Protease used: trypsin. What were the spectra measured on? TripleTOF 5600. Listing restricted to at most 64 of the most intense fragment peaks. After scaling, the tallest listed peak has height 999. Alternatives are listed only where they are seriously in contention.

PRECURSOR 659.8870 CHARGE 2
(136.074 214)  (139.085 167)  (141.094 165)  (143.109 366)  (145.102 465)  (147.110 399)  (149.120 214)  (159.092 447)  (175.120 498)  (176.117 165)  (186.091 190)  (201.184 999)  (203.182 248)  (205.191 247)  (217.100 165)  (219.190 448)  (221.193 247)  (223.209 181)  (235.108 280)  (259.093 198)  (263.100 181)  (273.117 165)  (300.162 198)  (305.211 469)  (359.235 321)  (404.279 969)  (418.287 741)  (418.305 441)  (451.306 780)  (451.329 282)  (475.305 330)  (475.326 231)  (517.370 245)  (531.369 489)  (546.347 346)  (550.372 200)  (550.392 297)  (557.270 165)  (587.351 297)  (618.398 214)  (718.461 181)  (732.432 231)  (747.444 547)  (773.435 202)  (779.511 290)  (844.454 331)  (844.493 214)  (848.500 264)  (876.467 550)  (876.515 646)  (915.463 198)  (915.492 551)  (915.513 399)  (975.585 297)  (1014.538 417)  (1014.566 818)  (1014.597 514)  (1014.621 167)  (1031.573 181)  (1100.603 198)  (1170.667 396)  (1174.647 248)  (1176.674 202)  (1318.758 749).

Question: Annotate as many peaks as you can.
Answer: 175.12 is y1, 359.24 is y3, 587.35 is y5, 773.44 is y6, 844.45 is y7, 915.51 is y8, 404.28 is b1, 475.33 is b2, 546.35 is b3, 732.43 is b4, 1031.57 is b7, 159.09 is Imm-W, 305.21 is intact tag

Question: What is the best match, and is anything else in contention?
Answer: [iTRAQ8plex]-VAAWVEALR
Confidence in the match: near certain, 99%
Lower-ranked matches: n/a

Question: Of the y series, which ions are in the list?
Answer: y1, y3, y5, y6, y7 and y8.

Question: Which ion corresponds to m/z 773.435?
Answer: m/z 773.435 is labelled y6, which refers to the last 6 residues (WVEALR), charge 1+.

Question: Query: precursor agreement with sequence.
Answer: Computed m/z 659.8929, giving -8.9 ppm error.

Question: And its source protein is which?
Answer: CDKN2A interacting protein (CDKN2AIP, A0ABI7WYU8), residues 238 to 246.